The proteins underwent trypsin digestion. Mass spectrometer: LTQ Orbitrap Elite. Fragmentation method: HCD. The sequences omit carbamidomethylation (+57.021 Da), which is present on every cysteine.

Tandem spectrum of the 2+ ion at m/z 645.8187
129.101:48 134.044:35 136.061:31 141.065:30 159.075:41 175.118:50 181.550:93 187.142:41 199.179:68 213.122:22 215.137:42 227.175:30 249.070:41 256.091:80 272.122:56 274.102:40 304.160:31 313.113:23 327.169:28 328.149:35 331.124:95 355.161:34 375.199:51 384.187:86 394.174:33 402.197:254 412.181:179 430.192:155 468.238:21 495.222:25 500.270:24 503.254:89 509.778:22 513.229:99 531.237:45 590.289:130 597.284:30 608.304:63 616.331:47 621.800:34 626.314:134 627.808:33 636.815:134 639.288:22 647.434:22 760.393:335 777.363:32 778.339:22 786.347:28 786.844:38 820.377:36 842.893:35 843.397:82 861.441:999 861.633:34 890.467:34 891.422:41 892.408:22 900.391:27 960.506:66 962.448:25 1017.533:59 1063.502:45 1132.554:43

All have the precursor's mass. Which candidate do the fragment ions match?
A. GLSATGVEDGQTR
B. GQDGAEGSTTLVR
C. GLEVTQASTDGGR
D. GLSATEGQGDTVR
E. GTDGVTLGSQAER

Candidate E, GTDGVTLGSQAER.

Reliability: confident
Annotation: 141.065 (b2-H2O+), 159.075 (b2+), 175.118 (y1+), 187.142 (internal-TL-CO), 215.137 (internal-TL), 256.091 (b3-H2O+), 272.122 (internal-DGV), 274.102 (b3+), 304.160 (y2+), 313.113 (b4-H2O+), 331.124 (b4+), 375.199 (y3+), 402.197 (a5+), 412.181 (b5-H2O+), 430.192 (b5+), 503.254 (y4+), 513.229 (b6-H2O+), 531.237 (b6+), 590.289 (y5+), 608.304 (y12-H2O++), 626.314 (b7-H2O+), 636.815 (precursor-H2O++), 760.393 (y7+), 861.441 (y8+), 960.506 (y9+), 1017.533 (y10+), 1132.554 (y11+)